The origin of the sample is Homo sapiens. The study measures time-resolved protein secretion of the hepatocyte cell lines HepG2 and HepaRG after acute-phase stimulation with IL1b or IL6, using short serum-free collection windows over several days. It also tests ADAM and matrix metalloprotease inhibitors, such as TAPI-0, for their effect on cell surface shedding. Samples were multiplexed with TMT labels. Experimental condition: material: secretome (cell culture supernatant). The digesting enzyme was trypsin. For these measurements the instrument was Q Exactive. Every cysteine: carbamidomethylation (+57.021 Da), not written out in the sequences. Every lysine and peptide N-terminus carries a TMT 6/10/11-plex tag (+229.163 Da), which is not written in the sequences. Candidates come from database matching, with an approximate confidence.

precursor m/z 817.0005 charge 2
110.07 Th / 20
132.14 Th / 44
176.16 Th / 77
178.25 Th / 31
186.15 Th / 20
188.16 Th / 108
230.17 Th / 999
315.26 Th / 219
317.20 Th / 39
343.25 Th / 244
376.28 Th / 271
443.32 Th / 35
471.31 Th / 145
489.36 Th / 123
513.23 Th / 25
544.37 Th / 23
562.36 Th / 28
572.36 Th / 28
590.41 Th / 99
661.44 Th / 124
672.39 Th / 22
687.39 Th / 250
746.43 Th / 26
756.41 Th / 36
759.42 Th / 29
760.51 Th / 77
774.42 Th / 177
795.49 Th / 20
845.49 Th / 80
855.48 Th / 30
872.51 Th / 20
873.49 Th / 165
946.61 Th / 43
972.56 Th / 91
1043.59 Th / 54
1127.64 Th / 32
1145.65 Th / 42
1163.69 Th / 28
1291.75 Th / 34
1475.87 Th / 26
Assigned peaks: 376.28 y1+ +K, 489.36 y2+ +L, 590.41 y3+ +T, 661.44 y4+ +A, 760.51 y5+ +V, 946.61 y7+ +SV, 343.25 b1+ +I, 471.31 b2+ +Q, 572.36 b3+ +T, 687.39 b4+ +D, 774.42 b5+ +S, 873.49 b6+ +V, 972.56 b7+ +V, 1043.59 b8+ +A, 756.41 b5-H2O+, 855.48 b6-H2O+, 315.26 a1+, 443.32 a2+, 544.37 a3+, 746.43 a5+, 845.49 a6+, 230.17 tag ion
Leading candidate: IQTDSVVATLK
Match confidence: secure
Calculated monoisotopic mass: 1631.9864 Da; Precursor error: +0.0 ppm; From protein: Porphobilinogen deaminase (HMBS, P08397); Protein positions: 33-43; Taxon: Homo sapiens